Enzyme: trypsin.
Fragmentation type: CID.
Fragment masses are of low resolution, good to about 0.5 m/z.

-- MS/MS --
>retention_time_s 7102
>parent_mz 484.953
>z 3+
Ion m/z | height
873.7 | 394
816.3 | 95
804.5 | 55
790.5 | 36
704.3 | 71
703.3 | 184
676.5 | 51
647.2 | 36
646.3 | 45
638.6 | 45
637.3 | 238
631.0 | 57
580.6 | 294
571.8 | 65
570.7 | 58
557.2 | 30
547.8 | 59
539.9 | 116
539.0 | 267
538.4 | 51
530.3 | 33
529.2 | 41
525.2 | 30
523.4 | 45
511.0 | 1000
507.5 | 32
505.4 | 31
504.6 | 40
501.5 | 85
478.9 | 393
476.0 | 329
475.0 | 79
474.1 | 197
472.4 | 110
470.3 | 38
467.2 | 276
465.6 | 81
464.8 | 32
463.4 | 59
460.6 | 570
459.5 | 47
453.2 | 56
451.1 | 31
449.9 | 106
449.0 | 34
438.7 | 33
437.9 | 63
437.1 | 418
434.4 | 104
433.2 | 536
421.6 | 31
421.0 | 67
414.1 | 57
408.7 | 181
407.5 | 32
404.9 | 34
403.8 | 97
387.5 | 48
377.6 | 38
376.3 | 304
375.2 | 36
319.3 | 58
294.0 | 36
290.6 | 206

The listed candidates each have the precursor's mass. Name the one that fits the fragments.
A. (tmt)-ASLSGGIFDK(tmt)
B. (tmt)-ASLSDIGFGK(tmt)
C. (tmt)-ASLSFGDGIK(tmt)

Candidate B, (tmt)-ASLSDIGFGK(tmt).

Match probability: 98%
Labelled peaks:
511.0 b8^2
433.2 y2
437.1 b7^2
873.7 b7
478.9 precursor-H2O^3
376.3 y1
637.3 y4
290.6 y3^2
703.3 b5
408.7 b6^2
434.4 y2 M+1
816.3 b6
704.3 b5 M+1